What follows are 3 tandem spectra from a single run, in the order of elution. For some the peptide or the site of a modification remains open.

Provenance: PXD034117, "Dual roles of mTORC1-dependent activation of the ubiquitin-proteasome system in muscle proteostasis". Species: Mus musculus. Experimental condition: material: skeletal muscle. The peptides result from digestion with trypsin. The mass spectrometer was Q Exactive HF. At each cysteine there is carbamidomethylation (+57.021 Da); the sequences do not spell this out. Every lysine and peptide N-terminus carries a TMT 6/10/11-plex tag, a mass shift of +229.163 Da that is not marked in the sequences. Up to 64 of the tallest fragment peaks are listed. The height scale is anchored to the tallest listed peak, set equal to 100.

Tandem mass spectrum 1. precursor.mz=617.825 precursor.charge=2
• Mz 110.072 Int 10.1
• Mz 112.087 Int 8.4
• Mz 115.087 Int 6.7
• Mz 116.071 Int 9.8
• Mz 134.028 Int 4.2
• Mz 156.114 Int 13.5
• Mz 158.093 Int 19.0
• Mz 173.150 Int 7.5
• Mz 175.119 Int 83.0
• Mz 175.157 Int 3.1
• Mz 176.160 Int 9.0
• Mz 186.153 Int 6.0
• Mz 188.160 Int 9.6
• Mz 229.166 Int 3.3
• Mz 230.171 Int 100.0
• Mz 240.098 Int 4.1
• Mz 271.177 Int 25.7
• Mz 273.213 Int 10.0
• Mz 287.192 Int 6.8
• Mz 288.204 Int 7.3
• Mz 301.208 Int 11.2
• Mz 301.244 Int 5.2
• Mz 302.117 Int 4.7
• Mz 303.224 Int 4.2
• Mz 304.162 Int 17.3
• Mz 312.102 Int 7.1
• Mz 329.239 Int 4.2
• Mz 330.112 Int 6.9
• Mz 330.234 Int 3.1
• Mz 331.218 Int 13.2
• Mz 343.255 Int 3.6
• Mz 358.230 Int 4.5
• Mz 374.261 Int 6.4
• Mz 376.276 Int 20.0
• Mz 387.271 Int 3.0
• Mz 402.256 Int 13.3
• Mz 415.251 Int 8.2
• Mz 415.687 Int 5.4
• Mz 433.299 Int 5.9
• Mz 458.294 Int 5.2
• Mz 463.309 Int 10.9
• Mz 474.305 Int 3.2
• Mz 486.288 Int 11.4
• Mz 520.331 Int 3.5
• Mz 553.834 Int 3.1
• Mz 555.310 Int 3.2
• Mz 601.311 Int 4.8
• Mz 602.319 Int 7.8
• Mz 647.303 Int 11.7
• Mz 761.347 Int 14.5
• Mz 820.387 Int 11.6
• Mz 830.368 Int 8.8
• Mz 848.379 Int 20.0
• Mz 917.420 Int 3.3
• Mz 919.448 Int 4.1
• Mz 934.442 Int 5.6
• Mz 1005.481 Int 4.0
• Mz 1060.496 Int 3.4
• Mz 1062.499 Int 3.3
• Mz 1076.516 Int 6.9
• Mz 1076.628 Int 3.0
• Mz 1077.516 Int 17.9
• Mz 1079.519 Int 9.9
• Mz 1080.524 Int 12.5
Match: ANACN[Deamidated]SVIR (high, 98%)
Intensity explained: 52% | Bonds covered: 7 of 8 | Protein's organism: Mus musculus | Order not shown by the fragments: C4-N5
Identified fragments:
• Mz 110.072 Int 10.1 [unknown]
• Mz 112.087 Int 8.4 [imm R-NH3]
• Mz 115.087 Int 6.7 [unknown]
• Mz 116.071 Int 9.8 [unknown]
• Mz 134.028 Int 4.2 [unknown]
• Mz 156.114 Int 13.5 [unknown]
• Mz 158.093 Int 19.0 [y1-NH3]
• Mz 173.150 Int 7.5 [unknown]
• Mz 175.119 Int 83.0 [y1]
• Mz 175.157 Int 3.1 [unknown]
• Mz 176.160 Int 9.0 [unknown]
• Mz 186.153 Int 6.0 [unknown]
• Mz 188.160 Int 9.6 [unknown]
• Mz 229.166 Int 3.3 [unknown]
• Mz 230.171 Int 100.0 [whole tag]
• Mz 240.098 Int 4.1 [unknown]
• Mz 271.177 Int 25.7 [y2-NH3]
• Mz 273.213 Int 10.0 [a1]
• Mz 287.192 Int 6.8 [unknown]
• Mz 288.204 Int 7.3 [y2]
• Mz 301.208 Int 11.2 [b1]
• Mz 301.244 Int 5.2 [unknown]
• Mz 302.117 Int 4.7 [unknown]
• Mz 303.224 Int 4.2 [unknown]
• Mz 304.162 Int 17.3 [unknown]
• Mz 312.102 Int 7.1 [unknown]
• Mz 329.239 Int 4.2 [unknown]
• Mz 330.112 Int 6.9 [unknown]
• Mz 330.234 Int 3.1 [unknown]
• Mz 331.218 Int 13.2 [unknown]
• Mz 343.255 Int 3.6 [unknown]
• Mz 358.230 Int 4.5 [unknown]
• Mz 374.261 Int 6.4 [unknown]
• Mz 376.276 Int 20.0 [unknown]
• Mz 387.271 Int 3.0 [y3]
• Mz 402.256 Int 13.3 [unknown]
• Mz 415.251 Int 8.2 [b2]
• Mz 415.687 Int 5.4 [unknown]
• Mz 433.299 Int 5.9 [unknown]
• Mz 458.294 Int 5.2 [a3]
• Mz 463.309 Int 10.9 [unknown]
• Mz 474.305 Int 3.2 [y4]
• Mz 486.288 Int 11.4 [b3]
• Mz 520.331 Int 3.5 [unknown]
• Mz 553.834 Int 3.1 [unknown]
• Mz 555.310 Int 3.2 [unknown]
• Mz 601.311 Int 4.8 [unknown]
• Mz 602.319 Int 7.8 [unknown]
• Mz 647.303 Int 11.7 [unknown]
• Mz 761.347 Int 14.5 [b5]
• Mz 820.387 Int 11.6 [a6]
• Mz 830.368 Int 8.8 [b6-H2O]
• Mz 848.379 Int 20.0 [b6]
• Mz 917.420 Int 3.3 [y8-NH3]
• Mz 919.448 Int 4.1 [unknown]
• Mz 934.442 Int 5.6 [y8]
• Mz 1005.481 Int 4.0 [unknown]
• Mz 1060.496 Int 3.4 [unknown]
• Mz 1062.499 Int 3.3 [unknown]
• Mz 1076.516 Int 6.9 [unknown]
• Mz 1076.628 Int 3.0 [unknown]
• Mz 1077.516 Int 17.9 [unknown]
• Mz 1079.519 Int 9.9 [unknown]
• Mz 1080.524 Int 12.5 [unknown]

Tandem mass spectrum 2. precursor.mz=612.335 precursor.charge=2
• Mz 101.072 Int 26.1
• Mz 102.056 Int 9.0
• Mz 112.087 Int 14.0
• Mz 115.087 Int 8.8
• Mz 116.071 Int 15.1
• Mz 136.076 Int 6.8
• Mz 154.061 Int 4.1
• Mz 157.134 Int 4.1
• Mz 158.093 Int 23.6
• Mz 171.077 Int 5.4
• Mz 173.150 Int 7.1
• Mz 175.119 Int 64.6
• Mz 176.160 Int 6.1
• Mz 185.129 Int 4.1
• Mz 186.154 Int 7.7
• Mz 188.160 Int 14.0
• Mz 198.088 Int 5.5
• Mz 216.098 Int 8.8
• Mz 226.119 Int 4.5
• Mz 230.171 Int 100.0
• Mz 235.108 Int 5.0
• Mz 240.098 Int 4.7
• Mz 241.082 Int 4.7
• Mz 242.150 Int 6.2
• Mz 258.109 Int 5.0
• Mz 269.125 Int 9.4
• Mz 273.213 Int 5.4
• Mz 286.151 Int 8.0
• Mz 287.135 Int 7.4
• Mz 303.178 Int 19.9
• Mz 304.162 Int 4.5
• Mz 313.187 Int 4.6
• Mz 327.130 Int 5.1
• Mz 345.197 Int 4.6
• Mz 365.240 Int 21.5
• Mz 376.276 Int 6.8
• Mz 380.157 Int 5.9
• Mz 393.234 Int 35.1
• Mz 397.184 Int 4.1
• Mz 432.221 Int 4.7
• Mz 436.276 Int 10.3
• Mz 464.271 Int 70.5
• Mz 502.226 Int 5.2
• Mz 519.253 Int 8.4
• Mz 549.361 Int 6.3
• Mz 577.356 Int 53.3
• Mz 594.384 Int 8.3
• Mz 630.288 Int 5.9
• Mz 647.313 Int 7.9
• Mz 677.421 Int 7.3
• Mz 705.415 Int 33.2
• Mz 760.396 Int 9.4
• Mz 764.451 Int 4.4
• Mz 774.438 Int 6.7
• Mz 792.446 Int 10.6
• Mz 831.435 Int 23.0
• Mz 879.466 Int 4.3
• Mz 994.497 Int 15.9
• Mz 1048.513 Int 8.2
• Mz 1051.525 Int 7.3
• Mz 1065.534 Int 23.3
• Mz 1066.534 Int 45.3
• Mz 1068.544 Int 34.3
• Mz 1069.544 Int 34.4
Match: YALQSQQ[Deamidated]R (medium, 70%) / YALQSQ[Deamidated]QR (very low, 30%)
Localization is not certain.
Protein's organism: Mus musculus
Identified fragments under the best match:
• Mz 101.072 Int 26.1 [imm Q]
• Mz 102.056 Int 9.0 [unknown]
• Mz 112.087 Int 14.0 [imm R-NH3]
• Mz 115.087 Int 8.8 [unknown]
• Mz 116.071 Int 15.1 [unknown]
• Mz 136.076 Int 6.8 [imm Y]
• Mz 154.061 Int 4.1 [unknown]
• Mz 157.134 Int 4.1 [internal AL-CO]
• Mz 158.093 Int 23.6 [y1-NH3]
• Mz 171.077 Int 5.4 [unknown]
• Mz 173.150 Int 7.1 [unknown]
• Mz 175.119 Int 64.6 [y1]
• Mz 176.160 Int 6.1 [unknown]
• Mz 185.129 Int 4.1 [internal AL]
• Mz 186.154 Int 7.7 [unknown]
• Mz 188.160 Int 14.0 [unknown]
• Mz 198.088 Int 5.5 [internal QS-H2O]
• Mz 216.098 Int 8.8 [internal QS]
• Mz 226.119 Int 4.5 [unknown]
• Mz 230.171 Int 100.0 [whole tag]
• Mz 235.108 Int 5.0 [unknown]
• Mz 240.098 Int 4.7 [unknown]
• Mz 241.082 Int 4.7 [unknown]
• Mz 242.150 Int 6.2 [internal LQ]
• Mz 258.109 Int 5.0 [internal QQ[Deamidated]]
• Mz 269.125 Int 9.4 [unknown]
• Mz 273.213 Int 5.4 [unknown]
• Mz 286.151 Int 8.0 [y2-H2O]
• Mz 287.135 Int 7.4 [y2-NH3]
• Mz 303.178 Int 19.9 [unknown]
• Mz 304.162 Int 4.5 [y2]
• Mz 313.187 Int 4.6 [internal ALQ]
• Mz 327.130 Int 5.1 [unknown]
• Mz 345.197 Int 4.6 [unknown]
• Mz 365.240 Int 21.5 [a1]
• Mz 376.276 Int 6.8 [unknown]
• Mz 380.157 Int 5.9 [unknown]
• Mz 393.234 Int 35.1 [b1]
• Mz 397.184 Int 4.1 [unknown]
• Mz 432.221 Int 4.7 [y3]
• Mz 436.276 Int 10.3 [a2]
• Mz 464.271 Int 70.5 [b2]
• Mz 502.226 Int 5.2 [y4-NH3]
• Mz 519.253 Int 8.4 [y4]
• Mz 549.361 Int 6.3 [a3]
• Mz 577.356 Int 53.3 [b3]
• Mz 594.384 Int 8.3 [unknown]
• Mz 630.288 Int 5.9 [y5-NH3]
• Mz 647.313 Int 7.9 [y5]
• Mz 677.421 Int 7.3 [a4]
• Mz 705.415 Int 33.2 [b4]
• Mz 760.396 Int 9.4 [y6]
• Mz 764.451 Int 4.4 [a5]
• Mz 774.438 Int 6.7 [b5-H2O]
• Mz 792.446 Int 10.6 [b5]
• Mz 831.435 Int 23.0 [y7]
• Mz 879.466 Int 4.3 [unknown]
• Mz 994.497 Int 15.9 [unknown]
• Mz 1048.513 Int 8.2 [unknown]
• Mz 1051.525 Int 7.3 [unknown]
• Mz 1065.534 Int 23.3 [unknown]
• Mz 1066.534 Int 45.3 [unknown]
• Mz 1068.544 Int 34.3 [unknown]
• Mz 1069.544 Int 34.4 [unknown]

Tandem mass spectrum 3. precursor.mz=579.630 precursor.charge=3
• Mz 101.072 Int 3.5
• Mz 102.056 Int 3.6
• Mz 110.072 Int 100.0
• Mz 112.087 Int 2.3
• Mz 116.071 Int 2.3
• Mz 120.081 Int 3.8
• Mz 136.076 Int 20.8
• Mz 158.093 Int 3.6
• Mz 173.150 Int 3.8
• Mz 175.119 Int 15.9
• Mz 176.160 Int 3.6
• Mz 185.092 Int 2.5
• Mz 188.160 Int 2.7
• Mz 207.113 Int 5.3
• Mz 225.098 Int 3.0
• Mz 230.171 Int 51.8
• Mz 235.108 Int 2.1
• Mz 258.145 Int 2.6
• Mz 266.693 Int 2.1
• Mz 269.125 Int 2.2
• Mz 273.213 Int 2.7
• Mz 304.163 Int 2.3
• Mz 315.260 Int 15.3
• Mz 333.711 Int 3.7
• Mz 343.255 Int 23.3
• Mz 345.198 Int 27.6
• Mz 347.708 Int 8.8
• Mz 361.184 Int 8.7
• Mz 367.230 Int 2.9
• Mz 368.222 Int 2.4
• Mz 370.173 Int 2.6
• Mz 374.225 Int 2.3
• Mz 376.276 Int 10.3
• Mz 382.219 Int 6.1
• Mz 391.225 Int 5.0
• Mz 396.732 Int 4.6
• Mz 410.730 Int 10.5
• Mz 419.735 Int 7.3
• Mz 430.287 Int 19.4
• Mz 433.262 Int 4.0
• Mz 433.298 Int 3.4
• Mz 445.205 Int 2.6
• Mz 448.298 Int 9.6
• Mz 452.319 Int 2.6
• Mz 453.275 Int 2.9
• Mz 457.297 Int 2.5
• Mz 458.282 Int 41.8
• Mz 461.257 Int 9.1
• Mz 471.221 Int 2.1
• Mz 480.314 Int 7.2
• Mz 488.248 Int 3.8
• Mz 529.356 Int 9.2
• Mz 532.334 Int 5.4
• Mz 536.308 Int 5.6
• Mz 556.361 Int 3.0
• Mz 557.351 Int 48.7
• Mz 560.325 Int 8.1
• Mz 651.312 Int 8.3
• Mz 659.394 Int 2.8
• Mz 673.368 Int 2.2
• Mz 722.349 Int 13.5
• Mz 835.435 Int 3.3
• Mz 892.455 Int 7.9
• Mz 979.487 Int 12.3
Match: DIVHSGLAYTM[Oxidation]ER (fairly high, 90%)
Intensity explained: 71% | Bonds covered: 8 of 12 | Protein's organism: Mus musculus | Order not shown by the fragments: L7-M11
Identified fragments:
• Mz 101.072 Int 3.5 [unknown]
• Mz 102.056 Int 3.6 [imm E]
• Mz 110.072 Int 100.0 [imm H]
• Mz 112.087 Int 2.3 [imm R-NH3]
• Mz 116.071 Int 2.3 [unknown]
• Mz 120.081 Int 3.8 [unknown]
• Mz 136.076 Int 20.8 [imm Y]
• Mz 158.093 Int 3.6 [y1-NH3]
• Mz 173.150 Int 3.8 [unknown]
• Mz 175.119 Int 15.9 [y1]
• Mz 176.160 Int 3.6 [unknown]
• Mz 185.092 Int 2.5 [unknown]
• Mz 188.160 Int 2.7 [unknown]
• Mz 207.113 Int 5.3 [internal AY-CO]
• Mz 225.098 Int 3.0 [internal HS]
• Mz 230.171 Int 51.8 [whole tag]
• Mz 235.108 Int 2.1 [internal AY]
• Mz 258.145 Int 2.6 [internal SGL]
• Mz 266.693 Int 2.1 [unknown]
• Mz 269.125 Int 2.2 [unknown]
• Mz 273.213 Int 2.7 [unknown]
• Mz 304.163 Int 2.3 [y2]
• Mz 315.260 Int 15.3 [unknown]
• Mz 333.711 Int 3.7 [unknown]
• Mz 343.255 Int 23.3 [unknown]
• Mz 345.198 Int 27.6 [b1]
• Mz 347.708 Int 8.8 [b4²⁺]
• Mz 361.184 Int 8.7 [unknown]
• Mz 367.230 Int 2.9 [unknown]
• Mz 368.222 Int 2.4 [unknown]
• Mz 370.173 Int 2.6 [unknown]
• Mz 374.225 Int 2.3 [unknown]
• Mz 376.276 Int 10.3 [unknown]
• Mz 382.219 Int 6.1 [b5-H2O²⁺]
• Mz 391.225 Int 5.0 [b5²⁺]
• Mz 396.732 Int 4.6 [unknown]
• Mz 410.730 Int 10.5 [b6-H2O²⁺]
• Mz 419.735 Int 7.3 [b6²⁺]
• Mz 430.287 Int 19.4 [a2]
• Mz 433.262 Int 4.0 [unknown]
• Mz 433.298 Int 3.4 [unknown]
• Mz 445.205 Int 2.6 [unknown]
• Mz 448.298 Int 9.6 [unknown]
• Mz 452.319 Int 2.6 [unknown]
• Mz 453.275 Int 2.9 [unknown]
• Mz 457.297 Int 2.5 [unknown]
• Mz 458.282 Int 41.8 [b2]
• Mz 461.257 Int 9.1 [unknown]
• Mz 471.221 Int 2.1 [unknown]
• Mz 480.314 Int 7.2 [unknown]
• Mz 488.248 Int 3.8 [y4-CH4SO]
• Mz 529.356 Int 9.2 [a3]
• Mz 532.334 Int 5.4 [unknown]
• Mz 536.308 Int 5.6 [unknown]
• Mz 556.361 Int 3.0 [unknown]
• Mz 557.351 Int 48.7 [b3]
• Mz 560.325 Int 8.1 [unknown]
• Mz 651.312 Int 8.3 [y5-CH4SO]
• Mz 659.394 Int 2.8 [unknown]
• Mz 673.368 Int 2.2 [unknown]
• Mz 722.349 Int 13.5 [y6-CH4SO]
• Mz 835.435 Int 3.3 [y7-CH4SO]
• Mz 892.455 Int 7.9 [y8-CH4SO]
• Mz 979.487 Int 12.3 [y9-CH4SO]